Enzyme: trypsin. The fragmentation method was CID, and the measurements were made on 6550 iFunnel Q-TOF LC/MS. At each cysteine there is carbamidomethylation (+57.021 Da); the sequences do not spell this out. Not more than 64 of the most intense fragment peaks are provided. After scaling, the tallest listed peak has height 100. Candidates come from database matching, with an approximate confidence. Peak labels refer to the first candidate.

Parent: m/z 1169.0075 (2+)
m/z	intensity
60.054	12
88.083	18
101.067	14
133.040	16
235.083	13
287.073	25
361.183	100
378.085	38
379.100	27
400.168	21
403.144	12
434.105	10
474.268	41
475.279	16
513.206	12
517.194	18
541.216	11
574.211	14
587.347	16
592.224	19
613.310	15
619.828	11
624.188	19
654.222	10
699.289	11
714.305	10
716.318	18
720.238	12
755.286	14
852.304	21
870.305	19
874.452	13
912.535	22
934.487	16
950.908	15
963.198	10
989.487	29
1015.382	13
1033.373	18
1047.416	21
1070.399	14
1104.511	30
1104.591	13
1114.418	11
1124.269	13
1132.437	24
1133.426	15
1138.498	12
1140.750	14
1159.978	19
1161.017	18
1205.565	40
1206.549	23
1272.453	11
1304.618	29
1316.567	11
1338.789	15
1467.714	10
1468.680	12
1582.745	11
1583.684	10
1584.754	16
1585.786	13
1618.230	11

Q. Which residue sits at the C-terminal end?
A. Arginine, symbol R.

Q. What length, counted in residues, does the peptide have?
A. It contains 20 residues.

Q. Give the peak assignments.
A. y3 +GER = 361.183, y4 +L = 474.268, y5 +L = 587.347, y8 +ATD = 874.452, y9 +D = 989.487, y10 +D = 1104.511, y11 +T = 1205.565, y12 +V = 1304.618, y13 +Y = 1467.714, y14 +D = 1582.745, b3 +GCC = 378.085, b5 +LT = 592.224, b6 +Y = 755.286, b7 +D = 870.305, b8 +Y = 1033.373, b9 +V = 1132.437, b5-H2O = 574.211, b7-H2O = 852.304, b8-H2O = 1015.382, b9-H2O = 1114.418, precursor-H2O^2+ = 1159.978, internal TDDA = 403.144

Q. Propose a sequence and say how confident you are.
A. GCCLTYDYVTDDATDLLGER - 99%

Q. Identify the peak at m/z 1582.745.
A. You are looking at y14 at m/z 1582.745, which corresponds to the last 14 residues (DYVTDDATDLLGER), charge 1+.

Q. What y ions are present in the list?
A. y3, y4, y5, y8, y9, y10, y11, y12, y13 and y14.

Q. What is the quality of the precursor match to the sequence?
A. By calculation the m/z is 1169.0041, which means an error of +2.9 ppm.